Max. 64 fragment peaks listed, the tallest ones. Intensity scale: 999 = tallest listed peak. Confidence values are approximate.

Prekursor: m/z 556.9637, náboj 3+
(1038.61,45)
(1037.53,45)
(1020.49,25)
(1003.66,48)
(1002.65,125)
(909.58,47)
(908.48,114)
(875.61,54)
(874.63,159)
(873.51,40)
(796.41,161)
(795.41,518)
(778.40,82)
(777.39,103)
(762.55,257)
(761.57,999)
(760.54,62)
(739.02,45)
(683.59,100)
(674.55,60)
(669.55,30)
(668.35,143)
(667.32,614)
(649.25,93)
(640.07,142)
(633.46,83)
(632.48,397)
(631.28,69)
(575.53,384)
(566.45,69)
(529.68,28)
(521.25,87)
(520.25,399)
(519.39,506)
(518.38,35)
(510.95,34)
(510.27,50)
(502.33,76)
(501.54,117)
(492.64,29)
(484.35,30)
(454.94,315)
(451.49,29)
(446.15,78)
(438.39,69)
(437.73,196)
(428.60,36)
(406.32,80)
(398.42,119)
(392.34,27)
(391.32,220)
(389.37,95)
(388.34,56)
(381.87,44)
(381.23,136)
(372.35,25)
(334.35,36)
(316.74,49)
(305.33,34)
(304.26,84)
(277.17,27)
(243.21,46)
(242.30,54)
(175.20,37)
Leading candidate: (itraq8)-TLLELQM(ox)ESER, 0.99
PTMs: an iTRAQ 8-plex tag on the N-terminus and oxidation on M7 | Elemental formula: C63[13C]7H121N18[15N]O25S | Monoisotopic mass: 1667.8707 Da | Error: -0.9 ppm | Explained intensity: 81% | Bond coverage: 9 of 10 | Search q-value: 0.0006 | Protein: GRB10 interacting GYF protein 1 (Gigyf1, A0ABK0LD97) | Neutral mass: 1667.869 Da | Residues the ladder does not order: none
Fragment ions: b4 (761.57), y5 (667.32), y6 (795.41), b2 or y8(2+) (519.39), y4 (520.25), b3 or y10(2+) (632.48), b7(2+) (575.53), y7(2+) (454.94), b4 M+1 (762.55), y3 (391.32), b5(2+) (437.73), y6 M+1 (796.41), b5 (874.63), y5 M+1 (668.35), b8(2+) (640.07), b6 (1002.65), y6(2+) (398.42), y7 (908.48), y6-H2O (777.39), b9(2+) (683.59), y6-H2O(2+) (389.37), y4 M+1 (521.25), y2 (304.26), b1 (406.32), b7-H2O(2+) (566.45), b9-H2O(2+) (674.55), b5 M+1 (875.61), b6 M+1 (1003.66), y7 M+1 (909.58), y8 (1037.53), b10-H2O(2+) (739.02), y1 (175.20), y5(2+) (334.35), y3 M+1 (392.34), y8-NH3 (1020.49)

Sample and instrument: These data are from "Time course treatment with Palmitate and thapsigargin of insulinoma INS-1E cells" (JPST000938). The material is from Rattus rattus. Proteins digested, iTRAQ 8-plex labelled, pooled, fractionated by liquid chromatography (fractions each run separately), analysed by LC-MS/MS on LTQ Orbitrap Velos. Experimental condition: material: INS-1E insulinoma cells; strain: INS-1E. The digest was prepared with trypsin. Peptides were fragmented with CID and the spectra were recorded on LTQ Orbitrap Velos. Fragment masses are of low resolution, good to about 0.5 m/z.